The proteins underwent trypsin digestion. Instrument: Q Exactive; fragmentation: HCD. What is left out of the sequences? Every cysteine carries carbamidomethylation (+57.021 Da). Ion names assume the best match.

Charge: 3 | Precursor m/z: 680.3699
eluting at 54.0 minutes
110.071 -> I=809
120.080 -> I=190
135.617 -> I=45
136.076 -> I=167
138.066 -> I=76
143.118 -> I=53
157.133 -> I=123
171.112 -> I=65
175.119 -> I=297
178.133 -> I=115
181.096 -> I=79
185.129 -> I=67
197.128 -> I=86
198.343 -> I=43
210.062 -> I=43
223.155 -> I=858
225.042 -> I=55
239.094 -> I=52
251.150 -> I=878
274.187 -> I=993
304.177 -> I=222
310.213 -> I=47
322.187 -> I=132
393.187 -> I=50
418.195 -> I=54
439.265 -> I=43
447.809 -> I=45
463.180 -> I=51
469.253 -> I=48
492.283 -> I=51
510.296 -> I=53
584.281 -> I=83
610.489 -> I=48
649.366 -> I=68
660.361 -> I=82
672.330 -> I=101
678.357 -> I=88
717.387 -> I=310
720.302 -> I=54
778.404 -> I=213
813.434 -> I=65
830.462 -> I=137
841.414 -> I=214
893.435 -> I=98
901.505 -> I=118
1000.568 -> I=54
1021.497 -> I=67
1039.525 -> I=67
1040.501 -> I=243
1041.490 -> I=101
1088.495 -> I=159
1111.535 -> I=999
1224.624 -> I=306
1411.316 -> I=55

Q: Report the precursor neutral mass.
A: 2038.088 Da. Working: subtract the proton mass 1.00728 from the m/z, then multiply by 3.

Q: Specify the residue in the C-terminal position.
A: R, that is, arginine.

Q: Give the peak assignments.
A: y1 175.119; y6 660.361; y7 717.387; y8 830.462; y9 901.505; y10 1000.568; b2 251.150; b3 322.187; b7 678.357; b8 841.414; b10 1039.525; y8-NH3 813.434; y10-NH3(2+) 492.283; b3-H2O 304.177; b10-H2O 1021.497; a2 223.155; internal-GL-CO 143.118; internal-IA-CO 157.133; internal-GL 171.112; internal-IA 185.129; imm H 110.071; imm Y 136.076

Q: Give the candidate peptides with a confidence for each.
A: HIAGLADYPTVAIGGISIDR (99%)

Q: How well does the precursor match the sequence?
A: The expected m/z is 680.3689, making the error +1.5 ppm.

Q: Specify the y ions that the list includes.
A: y1, y6, y7, y8, y9 and y10.

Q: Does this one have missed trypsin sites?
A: No missed cleavages.

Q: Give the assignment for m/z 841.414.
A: m/z 841.414 corresponds to b8, i.e. the first 8 residues (HIAGLADY), charge 1+.